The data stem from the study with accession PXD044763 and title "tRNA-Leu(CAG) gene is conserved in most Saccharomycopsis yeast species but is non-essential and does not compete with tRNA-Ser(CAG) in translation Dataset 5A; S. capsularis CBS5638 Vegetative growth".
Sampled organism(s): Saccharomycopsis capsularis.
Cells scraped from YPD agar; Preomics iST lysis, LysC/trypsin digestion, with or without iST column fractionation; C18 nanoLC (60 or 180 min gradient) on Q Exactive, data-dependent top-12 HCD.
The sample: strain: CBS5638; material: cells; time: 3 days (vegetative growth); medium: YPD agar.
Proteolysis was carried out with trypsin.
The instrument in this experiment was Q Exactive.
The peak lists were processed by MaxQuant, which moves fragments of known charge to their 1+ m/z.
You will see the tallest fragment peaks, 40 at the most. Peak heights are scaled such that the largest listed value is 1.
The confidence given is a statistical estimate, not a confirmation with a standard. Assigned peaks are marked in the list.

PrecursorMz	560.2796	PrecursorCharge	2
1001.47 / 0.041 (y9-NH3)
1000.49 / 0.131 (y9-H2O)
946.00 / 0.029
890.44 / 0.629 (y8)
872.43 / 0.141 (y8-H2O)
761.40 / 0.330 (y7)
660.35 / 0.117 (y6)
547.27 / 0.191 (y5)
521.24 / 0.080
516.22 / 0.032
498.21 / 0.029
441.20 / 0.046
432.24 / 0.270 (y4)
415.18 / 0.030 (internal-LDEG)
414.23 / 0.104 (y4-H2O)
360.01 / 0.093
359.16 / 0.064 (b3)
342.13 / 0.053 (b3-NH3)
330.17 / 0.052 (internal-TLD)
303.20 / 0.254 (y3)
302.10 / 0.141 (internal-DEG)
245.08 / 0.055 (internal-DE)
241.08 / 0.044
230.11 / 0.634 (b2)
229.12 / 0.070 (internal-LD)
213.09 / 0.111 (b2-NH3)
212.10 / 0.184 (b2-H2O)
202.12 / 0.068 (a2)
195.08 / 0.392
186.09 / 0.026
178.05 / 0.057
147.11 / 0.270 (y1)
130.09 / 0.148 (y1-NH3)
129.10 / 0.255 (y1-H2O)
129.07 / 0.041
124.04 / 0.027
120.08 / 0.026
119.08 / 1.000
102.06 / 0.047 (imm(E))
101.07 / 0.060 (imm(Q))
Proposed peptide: TQETLDEGVK
Assignment confidence: 99%
Runners-up: none
Mods: none
Molecular formula: C46H78N12O20
Calculated monoisotopic mass: 1118.5455 Da
Error: -0.8 ppm
Explained intensity: 70%
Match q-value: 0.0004
From protein: Succinate dehydrogenase [ubiquinone] flavoprotein subunit, mitochondrial (DASC09_063460, A0AAV5QX09)
Position in protein: 526-535